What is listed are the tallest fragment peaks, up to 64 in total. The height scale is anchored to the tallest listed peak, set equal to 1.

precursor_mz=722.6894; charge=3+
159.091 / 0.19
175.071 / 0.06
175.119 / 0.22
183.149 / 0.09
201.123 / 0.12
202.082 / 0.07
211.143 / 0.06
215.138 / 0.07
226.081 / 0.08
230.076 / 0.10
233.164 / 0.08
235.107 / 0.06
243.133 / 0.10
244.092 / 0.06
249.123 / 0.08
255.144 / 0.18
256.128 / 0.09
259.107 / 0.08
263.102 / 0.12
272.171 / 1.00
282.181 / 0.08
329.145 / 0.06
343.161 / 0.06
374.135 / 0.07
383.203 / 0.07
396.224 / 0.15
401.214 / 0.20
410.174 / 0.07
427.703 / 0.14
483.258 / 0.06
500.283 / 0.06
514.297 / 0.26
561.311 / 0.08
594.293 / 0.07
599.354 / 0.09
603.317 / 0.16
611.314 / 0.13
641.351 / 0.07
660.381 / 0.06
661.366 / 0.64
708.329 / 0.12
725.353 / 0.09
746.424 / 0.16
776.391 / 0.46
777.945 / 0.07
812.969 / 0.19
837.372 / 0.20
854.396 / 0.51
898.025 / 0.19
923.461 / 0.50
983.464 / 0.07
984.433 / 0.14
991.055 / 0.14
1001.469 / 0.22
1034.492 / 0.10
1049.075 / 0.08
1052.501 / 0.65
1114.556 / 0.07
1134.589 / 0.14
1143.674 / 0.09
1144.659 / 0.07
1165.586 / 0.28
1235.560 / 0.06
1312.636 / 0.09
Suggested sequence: PLANSQNEFIEFDFLEPR (almost certain)
Mods: none; Chemical formula: C99H144N24O31; Matched intensity: 71%; From protein: Hemolectin (Hml, Q9U5D0); Location: 2302-2319; Species: Drosophila melanogaster; Precursor neutral mass: 2165.046 Da; Order not fixed by the main ion series: P1-L2
Ions assigned:
175.119,y1
183.149,a2
202.082,internal-NS
211.143,b2
215.138,internal-IE-28
226.081,internal-NE-18
235.107,internal-FD-28
243.133,internal-IE
244.092,internal-NE
255.144,y2-17
263.102,internal-FD
272.171,y2
282.181,b3
383.203,y3-18
396.224,b4
401.214,y3
483.258,b5
514.297,y4
594.293,b6-17
611.314,b6
661.366,y5
708.329,b7-17
725.353,b7
776.391,y6
837.372,b8-17
854.396,b8
923.461,y7
983.464,b9-18
984.433,b9-17
1001.469,b9
1034.492,y8-18
1052.501,y8
1114.556,b10
1165.586,y9

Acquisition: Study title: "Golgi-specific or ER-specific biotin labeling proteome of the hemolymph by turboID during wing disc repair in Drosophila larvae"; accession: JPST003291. organism=Drosophila melanogaster. The study asks which fat body-derived humoral proteins, secreted through the Golgi, support wing imaginal disc repair in Drosophila larvae. Golgi-targeted (Mgat2-V5-TurboID), ER-targeted (BirA*G3-ER) or cytosolic (V5-TurboID) biotin ligases were expressed in the fat body. Biotinylated hemolymph proteins were profiled at 0 h and 6 h after genetic wing disc ablation, or without ablation, in three biological replicates. Conditions of this sample: material: larval hemolymph; genotype: fat body Mgat2-V5-TurboID (Golgi-targeted); treatment: wing disc ablation. The sample was digested using trypsin. How were the spectra acquired? On Q Exactive, using HCD.